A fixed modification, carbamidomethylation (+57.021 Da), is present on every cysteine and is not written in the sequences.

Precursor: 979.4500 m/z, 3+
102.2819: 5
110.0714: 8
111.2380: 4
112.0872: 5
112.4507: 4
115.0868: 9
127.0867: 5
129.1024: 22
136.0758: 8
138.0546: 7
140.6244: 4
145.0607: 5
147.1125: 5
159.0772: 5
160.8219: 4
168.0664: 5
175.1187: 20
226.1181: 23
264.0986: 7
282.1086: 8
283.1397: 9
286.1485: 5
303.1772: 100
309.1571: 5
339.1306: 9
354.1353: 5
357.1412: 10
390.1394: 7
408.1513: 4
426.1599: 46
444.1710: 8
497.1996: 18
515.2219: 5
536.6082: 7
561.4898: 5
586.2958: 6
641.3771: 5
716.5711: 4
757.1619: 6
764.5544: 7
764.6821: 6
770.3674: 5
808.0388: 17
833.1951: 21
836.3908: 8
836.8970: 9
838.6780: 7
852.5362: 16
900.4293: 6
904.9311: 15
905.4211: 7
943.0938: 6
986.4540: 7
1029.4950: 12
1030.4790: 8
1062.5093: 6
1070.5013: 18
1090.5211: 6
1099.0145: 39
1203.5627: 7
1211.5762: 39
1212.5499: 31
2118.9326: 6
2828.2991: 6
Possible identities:
  (-17.03)-QSTGSAPQGPAYHGVNRTDEMLHTDQR	strong, 90%
Monoisotopic mass: 2935.3267 Da; Error: +0.5 ppm; Intensity explained: 60%; Backbone bonds with an ion: 12 of 26; Organism: Homo sapiens
Peak identities: Imm-H = 110.0714, Imm-R-NH3 = 112.0872, Imm-Y = 136.0758, int GS = 145.0607, int TG = 159.0772, y1 = 175.1187, int PQ = 226.1181, b3-H2O = 282.1086, int PQG = 283.1397, y2-NH3 = 286.1485, y2 = 303.1772, b4-H2O = 339.1306, b4 = 357.1412, b5-H2O = 426.1599, b5 = 444.1710, b6-H2O = 497.1996, y14++ = 836.3908, y14++ M+1 = 836.8970, y7 = 900.4293, y15++ = 904.9311, y16++ = 986.4540, y8 = 1029.4950, y18++ = 1070.5013, y19-NH3++ = 1090.5211, y19++ = 1099.0145, y21++ = 1211.5762

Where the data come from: Source species: Homo sapiens. Sample conditions: material: peripheral blood mononuclear cells; treatment: inflammatory stimulation plus dexamethasone; extract: nuclear proteins; method: Q Exactive LC-MS/MS. Proteolytic enzyme: trypsin. Fragmentation was done with HCD.